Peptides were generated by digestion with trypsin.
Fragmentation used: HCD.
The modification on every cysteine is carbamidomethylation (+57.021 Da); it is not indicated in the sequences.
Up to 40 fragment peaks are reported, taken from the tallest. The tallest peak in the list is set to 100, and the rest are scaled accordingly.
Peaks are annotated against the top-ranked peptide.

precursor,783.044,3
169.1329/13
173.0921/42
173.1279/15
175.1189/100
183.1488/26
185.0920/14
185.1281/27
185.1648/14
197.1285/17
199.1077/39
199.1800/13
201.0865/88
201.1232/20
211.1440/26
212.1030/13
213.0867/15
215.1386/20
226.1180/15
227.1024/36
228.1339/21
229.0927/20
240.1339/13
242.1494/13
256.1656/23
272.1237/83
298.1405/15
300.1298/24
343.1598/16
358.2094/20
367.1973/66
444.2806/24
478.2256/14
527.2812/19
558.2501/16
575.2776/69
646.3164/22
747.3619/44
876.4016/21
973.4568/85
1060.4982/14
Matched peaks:
ion	m/z
y1+ +R	175.1189
y4+ +STD	478.2256
y5+ +P	575.2776
y6+ +A	646.3164
y7+ +T	747.3619
y8+ +E	876.4016
y9+ +P	973.4568
y10+ +S	1060.4982
b2+ +AE	201.0865
b3+ +A	272.1237
b6+ +LAA	527.2812
y5-NH3+	558.2501
b4-H2O+	367.1973
a2+	173.0921
SP internal	185.0920
AL internal	185.1281
PE-CO internal	199.1077
PE internal	227.1024
LN internal	228.1339
NN internal	229.0927
ALA internal	256.1656
NNA internal	300.1298
Interpretation: AEALAALNNAFNSSPETAPSTDR (99%)
Mods: none | Formula: C98H155N29O38 | Monoisotopic mass: 2346.1088 Da | Matched intensity: 74% | Bond coverage: 11 of 22 | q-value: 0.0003 | Neutral mass: 2346.110 Da | Residues the ladder does not order: A1-E2, L4-A6, L7-S13, S20-D22